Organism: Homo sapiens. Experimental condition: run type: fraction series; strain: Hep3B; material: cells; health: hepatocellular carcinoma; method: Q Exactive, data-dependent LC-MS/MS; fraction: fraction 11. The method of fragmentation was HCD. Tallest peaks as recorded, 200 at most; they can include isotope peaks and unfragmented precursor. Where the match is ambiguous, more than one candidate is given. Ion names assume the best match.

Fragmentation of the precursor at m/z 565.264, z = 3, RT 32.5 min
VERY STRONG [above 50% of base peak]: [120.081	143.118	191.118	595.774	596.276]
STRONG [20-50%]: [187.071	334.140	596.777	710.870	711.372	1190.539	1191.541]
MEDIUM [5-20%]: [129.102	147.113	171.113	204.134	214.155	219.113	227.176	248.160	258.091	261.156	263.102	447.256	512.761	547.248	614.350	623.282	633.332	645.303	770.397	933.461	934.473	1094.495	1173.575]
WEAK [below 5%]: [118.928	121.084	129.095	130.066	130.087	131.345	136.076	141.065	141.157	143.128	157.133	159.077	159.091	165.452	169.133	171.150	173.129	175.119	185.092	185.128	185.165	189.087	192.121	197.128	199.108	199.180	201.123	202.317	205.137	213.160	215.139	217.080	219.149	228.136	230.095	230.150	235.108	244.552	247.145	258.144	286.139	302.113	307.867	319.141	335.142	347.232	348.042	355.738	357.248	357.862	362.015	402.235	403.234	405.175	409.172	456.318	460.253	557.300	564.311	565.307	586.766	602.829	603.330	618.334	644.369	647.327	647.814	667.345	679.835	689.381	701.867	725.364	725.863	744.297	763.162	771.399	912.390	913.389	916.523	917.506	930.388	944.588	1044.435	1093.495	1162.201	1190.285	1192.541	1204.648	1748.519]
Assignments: 147.11 y1 +K; 204.13 y2 +G; 261.16 y3 +G; 447.26 y5 +SV; 633.33 y6 +W; 770.40 y7 +H; 933.46 y8 +Y; 1093.50 y9 +C[Carbamidomethyl]; 547.25 y9(2+); 1190.54 y10 +P; 595.77 y10(2+); 645.30 y11(2+) +V; 219.11 b2 +AF; 334.14 b3 +D; 405.18 b4 +A; 129.10 y1-H2O; 130.09 y1-NH3; 586.77 y10-H2O(2+); 191.12 a2; 143.12 int. AV-CO; 159.08 int. DA-CO; 169.13 int. VP-CO; 171.11 int. AV; 187.07 int. DA; 197.13 int. VP; 230.10 int. PC[Carbamidomethyl]-CO; 235.11 int. FD-CO; 258.09 int. PC[Carbamidomethyl]; 263.10 int. FD; 286.14 int. DAV; 744.30 int. PC[Carbamidomethyl]YHW; 120.08 F immonium; 136.08 Y immonium; 159.09 W immonium; 121.08 F immonium+i; 192.12 a2+i; 205.14 y2+i; 335.14 b3+i; 596.28 y10(2+)+i; 596.78 y10(2+)+2i; 771.40 y7+i; 934.47 y8+i; 1191.54 y10+i; 1192.54 y10+2i
Sequence: AFDAVPC[Carbamidomethyl]YHWSVGGK
Posterior probability: 0.99
Modified residues: carbamidomethylation on C7
Matched intensity: 70%
Bonds covered: 12 of 14
Species: Homo sapiens
Order not shown by the fragments: A1-F2, S11-V12